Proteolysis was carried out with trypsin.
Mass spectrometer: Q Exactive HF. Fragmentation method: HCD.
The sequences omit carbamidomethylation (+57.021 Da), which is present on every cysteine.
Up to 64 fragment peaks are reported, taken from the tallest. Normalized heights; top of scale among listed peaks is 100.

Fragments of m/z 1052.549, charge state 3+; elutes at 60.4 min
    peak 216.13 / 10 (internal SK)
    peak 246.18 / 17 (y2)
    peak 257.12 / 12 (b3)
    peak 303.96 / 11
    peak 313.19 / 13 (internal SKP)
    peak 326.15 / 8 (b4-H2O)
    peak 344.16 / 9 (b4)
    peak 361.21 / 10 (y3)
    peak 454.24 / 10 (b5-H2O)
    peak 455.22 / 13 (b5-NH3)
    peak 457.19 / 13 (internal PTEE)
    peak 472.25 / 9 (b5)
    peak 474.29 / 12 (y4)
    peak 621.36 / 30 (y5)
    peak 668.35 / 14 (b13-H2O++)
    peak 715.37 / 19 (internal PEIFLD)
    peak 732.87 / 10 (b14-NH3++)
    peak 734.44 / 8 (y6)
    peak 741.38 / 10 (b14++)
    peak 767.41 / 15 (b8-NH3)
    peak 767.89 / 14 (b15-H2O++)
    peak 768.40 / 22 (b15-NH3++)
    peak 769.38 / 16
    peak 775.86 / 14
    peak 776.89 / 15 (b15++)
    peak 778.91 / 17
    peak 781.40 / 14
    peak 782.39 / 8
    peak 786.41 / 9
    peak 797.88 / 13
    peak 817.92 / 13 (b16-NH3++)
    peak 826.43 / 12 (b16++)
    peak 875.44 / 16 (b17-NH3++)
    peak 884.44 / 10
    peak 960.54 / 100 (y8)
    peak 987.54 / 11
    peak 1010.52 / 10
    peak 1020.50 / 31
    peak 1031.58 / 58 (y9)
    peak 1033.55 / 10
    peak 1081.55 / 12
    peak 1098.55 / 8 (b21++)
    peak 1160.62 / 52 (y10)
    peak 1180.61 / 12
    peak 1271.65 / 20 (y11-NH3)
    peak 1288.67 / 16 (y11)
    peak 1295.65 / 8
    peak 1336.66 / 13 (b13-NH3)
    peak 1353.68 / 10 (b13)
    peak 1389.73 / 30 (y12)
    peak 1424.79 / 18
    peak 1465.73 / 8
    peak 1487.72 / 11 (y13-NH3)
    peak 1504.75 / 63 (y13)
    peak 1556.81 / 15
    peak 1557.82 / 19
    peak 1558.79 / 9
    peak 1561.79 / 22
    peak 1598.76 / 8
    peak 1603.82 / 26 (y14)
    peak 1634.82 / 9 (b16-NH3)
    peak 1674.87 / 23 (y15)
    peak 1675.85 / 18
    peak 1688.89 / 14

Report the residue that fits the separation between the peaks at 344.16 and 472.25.
Subtraction gives 128.09, which matches the residue mass of lysine (K) (128.09).

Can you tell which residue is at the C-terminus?
Lysine, i.e. K.

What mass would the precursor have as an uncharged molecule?
3154.625 Da, calculated as (m/z − 1.00728) × 3.

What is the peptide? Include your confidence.
QGASKPSKPTEEIQAVDTQEAPEIFLDVK
Confidence in the match: 90%
Could also be: none in contention

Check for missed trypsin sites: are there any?
There are none.